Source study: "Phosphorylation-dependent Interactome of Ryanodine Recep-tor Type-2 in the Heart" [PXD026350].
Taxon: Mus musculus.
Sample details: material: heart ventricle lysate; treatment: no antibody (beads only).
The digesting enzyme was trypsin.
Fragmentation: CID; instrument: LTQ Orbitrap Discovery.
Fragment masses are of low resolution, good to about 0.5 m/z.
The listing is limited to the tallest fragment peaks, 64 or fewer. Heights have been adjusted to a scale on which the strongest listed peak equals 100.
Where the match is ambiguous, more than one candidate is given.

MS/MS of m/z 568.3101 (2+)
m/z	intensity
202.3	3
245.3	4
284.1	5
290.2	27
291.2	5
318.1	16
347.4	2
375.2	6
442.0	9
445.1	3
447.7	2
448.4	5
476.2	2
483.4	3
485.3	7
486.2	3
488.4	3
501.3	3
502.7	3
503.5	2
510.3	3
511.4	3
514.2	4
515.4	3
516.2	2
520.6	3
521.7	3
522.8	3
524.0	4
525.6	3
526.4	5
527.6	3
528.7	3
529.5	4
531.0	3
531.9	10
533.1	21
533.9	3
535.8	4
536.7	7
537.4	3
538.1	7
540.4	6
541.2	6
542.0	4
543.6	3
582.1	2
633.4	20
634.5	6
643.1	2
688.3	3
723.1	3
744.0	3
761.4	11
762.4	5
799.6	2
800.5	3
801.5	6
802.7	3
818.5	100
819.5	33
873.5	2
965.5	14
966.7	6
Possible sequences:
* [+57.0215]-IFGQANTSLK (confidence 75%)
Measured neutral mass: 1134.606 Da
Annotated peaks: y4 = 448.4, y6 = 633.4, y7 = 761.4, y8 = 818.5, y9 = 965.5, b2 = 318.1, b3 = 375.2, b6 = 688.3, y8-H2O = 800.5, b4-H2O = 485.3, a2 = 290.2, y6 iso1 = 634.5, y7 iso1 = 762.4, y8 iso1 = 819.5